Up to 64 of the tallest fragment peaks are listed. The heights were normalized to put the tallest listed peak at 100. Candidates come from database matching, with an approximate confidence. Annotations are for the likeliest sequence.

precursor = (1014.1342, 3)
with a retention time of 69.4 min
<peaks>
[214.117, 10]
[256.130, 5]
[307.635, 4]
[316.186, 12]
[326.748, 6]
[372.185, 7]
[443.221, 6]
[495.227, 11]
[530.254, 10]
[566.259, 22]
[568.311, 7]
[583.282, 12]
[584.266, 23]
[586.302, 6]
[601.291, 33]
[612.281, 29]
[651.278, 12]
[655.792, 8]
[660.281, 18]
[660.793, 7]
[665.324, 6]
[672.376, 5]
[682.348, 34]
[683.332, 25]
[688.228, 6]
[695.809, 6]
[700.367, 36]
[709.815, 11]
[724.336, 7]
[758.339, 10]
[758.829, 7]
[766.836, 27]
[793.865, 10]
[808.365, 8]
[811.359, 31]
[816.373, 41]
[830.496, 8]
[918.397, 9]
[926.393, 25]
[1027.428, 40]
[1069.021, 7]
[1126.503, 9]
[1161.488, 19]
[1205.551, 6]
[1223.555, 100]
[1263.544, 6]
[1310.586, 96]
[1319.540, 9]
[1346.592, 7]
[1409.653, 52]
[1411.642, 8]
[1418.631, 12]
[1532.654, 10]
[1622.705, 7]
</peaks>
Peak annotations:
ion	m/z
y12+	1223.555
y13+	1310.586
y14+	1409.653
b16++	816.373
y10+	1027.428
y8+	811.359
y12++	612.281
b15++	766.836
y9+	926.393
y5+	566.259
b11+	1161.488
b13++	660.281
b14+	1418.631
b13-H2O++	651.278
b14++	709.815
y4+	495.227
b15+	1532.654
VN internal	214.117
y11+	1126.503
b8+	918.397
y13++	655.792
y7+	724.336
TGVN internal	372.185
y12-H2O+	1205.551
b3-H2O+	256.130
Ranking: {"VSSEEEKEGADTGVNVVSPVTDSSAASSC[Propionamide]K": "fair, 70%"}

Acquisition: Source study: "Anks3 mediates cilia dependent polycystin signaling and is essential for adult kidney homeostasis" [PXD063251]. The sample was sourced from Mus musculus. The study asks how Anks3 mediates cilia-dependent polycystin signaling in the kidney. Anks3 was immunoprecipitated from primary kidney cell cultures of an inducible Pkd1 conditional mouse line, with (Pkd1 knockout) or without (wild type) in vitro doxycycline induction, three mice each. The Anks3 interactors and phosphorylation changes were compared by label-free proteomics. The digesting enzyme was trypsin. These spectra were measured on Q Exactive Plus.